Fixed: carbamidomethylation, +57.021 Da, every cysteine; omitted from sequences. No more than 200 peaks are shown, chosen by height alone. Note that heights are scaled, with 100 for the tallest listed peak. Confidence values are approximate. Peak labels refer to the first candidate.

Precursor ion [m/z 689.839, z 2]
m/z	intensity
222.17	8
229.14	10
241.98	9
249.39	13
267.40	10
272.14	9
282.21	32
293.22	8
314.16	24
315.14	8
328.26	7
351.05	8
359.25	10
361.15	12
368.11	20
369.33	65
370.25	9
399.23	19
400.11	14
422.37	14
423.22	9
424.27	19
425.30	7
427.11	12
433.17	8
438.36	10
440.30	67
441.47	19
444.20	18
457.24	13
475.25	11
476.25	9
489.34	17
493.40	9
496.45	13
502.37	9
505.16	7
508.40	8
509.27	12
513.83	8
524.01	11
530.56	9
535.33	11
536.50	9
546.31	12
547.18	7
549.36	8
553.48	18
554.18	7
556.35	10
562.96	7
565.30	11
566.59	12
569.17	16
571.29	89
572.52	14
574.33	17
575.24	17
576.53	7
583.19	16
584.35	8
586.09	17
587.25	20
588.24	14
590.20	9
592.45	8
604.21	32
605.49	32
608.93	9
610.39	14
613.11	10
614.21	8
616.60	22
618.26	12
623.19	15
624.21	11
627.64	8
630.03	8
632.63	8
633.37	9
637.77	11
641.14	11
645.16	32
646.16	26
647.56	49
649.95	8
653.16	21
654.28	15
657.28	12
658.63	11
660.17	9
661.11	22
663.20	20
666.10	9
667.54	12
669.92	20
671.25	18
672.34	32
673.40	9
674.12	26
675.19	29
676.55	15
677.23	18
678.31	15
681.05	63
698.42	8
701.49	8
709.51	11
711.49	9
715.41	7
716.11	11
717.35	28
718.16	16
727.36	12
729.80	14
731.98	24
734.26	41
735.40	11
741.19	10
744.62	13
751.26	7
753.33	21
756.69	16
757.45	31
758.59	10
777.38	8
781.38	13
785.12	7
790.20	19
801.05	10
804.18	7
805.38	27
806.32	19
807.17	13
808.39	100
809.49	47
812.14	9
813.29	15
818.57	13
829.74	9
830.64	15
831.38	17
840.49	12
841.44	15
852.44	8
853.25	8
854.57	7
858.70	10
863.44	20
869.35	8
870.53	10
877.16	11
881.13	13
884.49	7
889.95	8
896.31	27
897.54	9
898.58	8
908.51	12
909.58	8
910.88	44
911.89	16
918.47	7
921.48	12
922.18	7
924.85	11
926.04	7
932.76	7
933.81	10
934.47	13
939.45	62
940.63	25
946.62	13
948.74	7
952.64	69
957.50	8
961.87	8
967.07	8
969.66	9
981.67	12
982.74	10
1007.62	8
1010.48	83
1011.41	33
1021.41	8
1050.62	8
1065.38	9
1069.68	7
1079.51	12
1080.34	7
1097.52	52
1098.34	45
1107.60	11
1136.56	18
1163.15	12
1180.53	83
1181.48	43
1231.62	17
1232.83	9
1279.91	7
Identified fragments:
- y2, 282.21
- y3, 369.33
- y4, 440.30
- y5, 571.29
- y6, 734.26
- y7, 805.38
- y10, 1180.53
- b3, 314.16
- b5, 574.33
- b7, 808.39
- b8, 939.45
- b9, 1010.48
- b10, 1097.52
- b11, 1231.62
- y5-NH3, 554.18
- b8-H2O, 921.48
- b10-H2O, 1079.51
- a4, 399.23
- a5, 546.31
- parent-H2O++, 681.05
- y3 isotope, 370.25
- y4 isotope, 441.47
- y6 isotope, 735.40
- b7 isotope, 809.49
- b8 isotope, 940.63
- b9 isotope, 1011.41
- b10-H2O isotope, 1080.34
- b10 isotope, 1098.34
- y10 isotope, 1181.48
Peptide: VVDLM[Oxidation]AYMASK[Label:13C(6)]E
P(correct): 0.99
Mods: oxidation on M5 and a heavy SILAC label on K11; Molecular formula: C53[13C]6H97N13O20S2; Monoisotopic mass: 1377.6616 Da; Bond coverage: 9 of 11; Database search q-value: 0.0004; Order taken from the database: L4-M5

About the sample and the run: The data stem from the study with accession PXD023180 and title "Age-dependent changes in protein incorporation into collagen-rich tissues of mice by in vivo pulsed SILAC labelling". Organism of origin: Mus musculus. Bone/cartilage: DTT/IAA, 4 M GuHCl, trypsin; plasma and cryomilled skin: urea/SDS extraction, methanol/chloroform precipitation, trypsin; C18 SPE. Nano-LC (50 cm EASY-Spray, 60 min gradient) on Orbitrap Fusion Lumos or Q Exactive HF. Conditions of this sample: treatment: pulsed SILAC heavy lysine diet. The digest was prepared with trypsin. The peptide ions were fragmented by CID. Fragment masses are of low resolution, good to about 0.5 m/z.